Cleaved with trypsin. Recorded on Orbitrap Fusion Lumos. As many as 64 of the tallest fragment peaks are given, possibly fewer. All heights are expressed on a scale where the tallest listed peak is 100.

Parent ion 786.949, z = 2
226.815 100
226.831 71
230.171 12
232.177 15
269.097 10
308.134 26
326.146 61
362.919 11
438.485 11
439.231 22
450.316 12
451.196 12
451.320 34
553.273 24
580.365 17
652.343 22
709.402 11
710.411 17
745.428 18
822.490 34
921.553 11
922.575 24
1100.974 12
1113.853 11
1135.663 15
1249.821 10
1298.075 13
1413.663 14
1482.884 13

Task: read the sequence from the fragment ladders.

At charge 2+, a precursor m/z of 786.949 gives a neutral mass of 1571.883 Da.

Start at 19.018 (water plus a proton) and follow the y series from the C-terminus:
y1 451.320: +432.302 = K(+304.21)
y2 580.365: +129.045 = E
y3 709.402: +129.037 = E
y4 822.490: +113.088 = L/I
y5 921.553: +99.063 = V
Remainder from the last y ion to MH+: 651.34 = an open gap

Reading the b ions from the N-terminus, with a proton (1.007) as the start:
b ion 326.146: +325.139 = an open gap
b ion 439.231: +113.085 = L/I
b ion 553.273: +114.042 = N
b ion 652.343: +99.070 = V

These singly charged ions give only part of the sequence: [325.139 Da]LNVVLEEK[+304.2071]. Each L may be isoleucine.

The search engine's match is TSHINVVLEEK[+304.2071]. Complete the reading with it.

325.139 = TSH (calculated 325.139)
The peptide's calculated mass is 1571.884 Da.

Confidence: 99%
Identified fragments:
326.146	b3+
822.490	y4+
451.320	y1+
308.134	b3-H2O+
553.273	b5+
439.231	b4+
652.343	b6+
580.365	y2+
709.402	y3+
921.553	y5+